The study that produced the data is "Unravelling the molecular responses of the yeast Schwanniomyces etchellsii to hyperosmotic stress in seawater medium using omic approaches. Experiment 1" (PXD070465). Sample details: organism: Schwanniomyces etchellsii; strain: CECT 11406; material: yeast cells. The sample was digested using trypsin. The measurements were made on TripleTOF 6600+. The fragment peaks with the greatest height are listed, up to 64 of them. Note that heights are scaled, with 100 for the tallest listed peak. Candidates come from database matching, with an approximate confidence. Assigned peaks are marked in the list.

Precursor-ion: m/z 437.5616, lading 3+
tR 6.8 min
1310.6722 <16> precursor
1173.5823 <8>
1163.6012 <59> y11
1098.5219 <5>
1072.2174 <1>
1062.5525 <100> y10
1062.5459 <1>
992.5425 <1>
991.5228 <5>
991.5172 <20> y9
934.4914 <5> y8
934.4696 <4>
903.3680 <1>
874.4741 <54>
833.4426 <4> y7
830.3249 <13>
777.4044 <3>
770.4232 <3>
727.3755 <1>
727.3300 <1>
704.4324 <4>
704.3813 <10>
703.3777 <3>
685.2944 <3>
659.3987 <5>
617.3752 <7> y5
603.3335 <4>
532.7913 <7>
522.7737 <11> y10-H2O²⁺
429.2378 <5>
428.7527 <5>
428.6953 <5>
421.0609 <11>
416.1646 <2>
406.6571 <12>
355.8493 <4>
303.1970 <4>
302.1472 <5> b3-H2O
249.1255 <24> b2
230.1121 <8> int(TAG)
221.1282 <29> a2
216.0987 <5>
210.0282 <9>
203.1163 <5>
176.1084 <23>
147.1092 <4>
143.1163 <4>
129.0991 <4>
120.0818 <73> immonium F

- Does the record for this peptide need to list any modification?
  No, there is none to report.

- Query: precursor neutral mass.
  With 1.00728 as the proton mass, (m/z − 1.00728) × 3 = 1309.663 Da.

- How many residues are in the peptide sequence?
  The peptide is 12 residues long.

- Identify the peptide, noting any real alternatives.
  FTAGTESSNLRK (0.99)